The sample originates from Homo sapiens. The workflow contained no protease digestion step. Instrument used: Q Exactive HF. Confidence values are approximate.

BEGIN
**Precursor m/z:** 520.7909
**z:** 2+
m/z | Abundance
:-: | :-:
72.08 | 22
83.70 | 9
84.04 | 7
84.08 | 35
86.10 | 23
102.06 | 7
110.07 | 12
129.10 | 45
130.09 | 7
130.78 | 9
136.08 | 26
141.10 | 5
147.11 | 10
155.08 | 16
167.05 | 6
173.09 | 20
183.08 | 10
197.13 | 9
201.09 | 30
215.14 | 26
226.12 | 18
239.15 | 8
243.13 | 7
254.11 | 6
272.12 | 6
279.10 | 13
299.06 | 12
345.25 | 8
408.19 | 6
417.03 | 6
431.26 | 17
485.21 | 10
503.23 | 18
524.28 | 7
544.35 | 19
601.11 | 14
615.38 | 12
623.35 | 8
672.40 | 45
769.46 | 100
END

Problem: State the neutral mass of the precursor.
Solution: Result 1039.567 Da; calc: (m/z − 1.00728) × 2.

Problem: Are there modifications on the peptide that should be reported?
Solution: No reportable modification.

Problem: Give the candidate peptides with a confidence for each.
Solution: {"EAAPGALGQVK": "99%"}

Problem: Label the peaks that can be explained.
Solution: 72.08 imm V | 84.04 imm E-H2O | 84.08 imm K-NH3 | 86.10 imm L/I | 102.06 a1 | 129.10 y1-H2O | 130.09 y1-NH3 | 147.11 y1 | 155.08 int PG | 173.09 a2 | 183.08 b2-H2O | 201.09 b2 | 226.12 int APG | 254.11 b3-H2O | 272.12 b3 | 408.19 b5-H2O | 431.26 y4 | 524.28 int PGALGQ | 544.35 y5 | 615.38 y6 | 672.40 y7 | 769.46 y8

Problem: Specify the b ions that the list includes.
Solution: b2 and b3.

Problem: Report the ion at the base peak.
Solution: Ion y8 is the peak at m/z 769.46: the last 8 residues (PGALGQVK), charge 1+.